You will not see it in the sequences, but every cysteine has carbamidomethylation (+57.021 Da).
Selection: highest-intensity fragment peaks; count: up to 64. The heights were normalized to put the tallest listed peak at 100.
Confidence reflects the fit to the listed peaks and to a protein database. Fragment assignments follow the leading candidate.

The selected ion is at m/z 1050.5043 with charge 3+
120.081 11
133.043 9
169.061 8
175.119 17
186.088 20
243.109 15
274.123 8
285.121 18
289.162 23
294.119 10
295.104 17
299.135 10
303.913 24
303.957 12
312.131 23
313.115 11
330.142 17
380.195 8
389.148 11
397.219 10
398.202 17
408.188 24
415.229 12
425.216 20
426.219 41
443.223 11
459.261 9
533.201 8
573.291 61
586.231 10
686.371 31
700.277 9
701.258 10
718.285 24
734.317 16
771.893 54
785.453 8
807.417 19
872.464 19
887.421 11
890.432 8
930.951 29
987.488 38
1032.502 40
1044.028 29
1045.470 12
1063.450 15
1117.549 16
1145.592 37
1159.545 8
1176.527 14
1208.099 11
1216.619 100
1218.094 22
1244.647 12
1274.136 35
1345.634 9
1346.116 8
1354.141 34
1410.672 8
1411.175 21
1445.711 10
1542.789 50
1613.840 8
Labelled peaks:
- 175.119: y1 +R
- 289.162: y2 +N
- 426.219: y3 +H
- 573.291: y4 +F
- 686.371: y5 +I
- 785.453: y6 +V
- 872.464: y7 +S
- 1032.502: y8 +C
- 1145.592: y9 +I
- 1244.647: y10 +V
- 1445.711: y12 +SN
- 1542.789: y13 +P
- 771.893: y13^2+
- 1613.840: y14 +A
- 807.417: y14^2+
- 887.421: y15^2+ +C
- 930.951: y16^2+ +S
- 987.488: y17^2+ +L
- 1044.028: y18^2+ +I
- 1117.549: y19^2+ +F
- 1216.619: y21^2+ +PT
- 1274.136: y22^2+ +D
- 1354.141: y23^2+ +C
- 1410.672: y24^2+ +L
- 186.088: b2 +AN
- 243.109: b3 +G
- 330.142: b4 +S
- 443.223: b5 +L
- 718.285: b7 +CD
- 1063.450: b10 +PTF
- 1176.527: b11 +I
- 1208.099: y21-NH3^2+
- 1345.634: y23-NH3^2+
- 169.061: b2-NH3
- 312.131: b4-H2O
- 313.115: b4-NH3
- 425.216: b5-H2O
- 586.231: b6-NH3
- 700.277: b7-H2O
- 701.258: b7-NH3
- 415.229: a5
- 274.123: int LC
- 299.135: int PSN
- 389.148: int LCD
- 398.202: int PSNV
- 459.261: int PTFI
- 120.081: imm. F
- 133.043: imm. C(cam)
- 1411.175: y24^2+ M+1
Leading candidate: ANGSLCDPTFILSCAPSNVICSVIFHNR [99%]
Elemental formula: C135H213N39O42S3; Theoretical neutral mass: 3148.4892 Da; Precursor mass error: +0.6 ppm; Intensity explained: 84%; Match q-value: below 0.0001; Residues whose order the peaks leave open: A1-N2, P8-T9, S17-N18

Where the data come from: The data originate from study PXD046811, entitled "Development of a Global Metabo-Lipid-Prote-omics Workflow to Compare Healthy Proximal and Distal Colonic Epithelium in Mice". Species: Mus musculus. Experimental condition: genotype: wild type; health: healthy. Proteins were cut into peptides with trypsin. These are HCD spectra acquired on Q Exactive HF-X.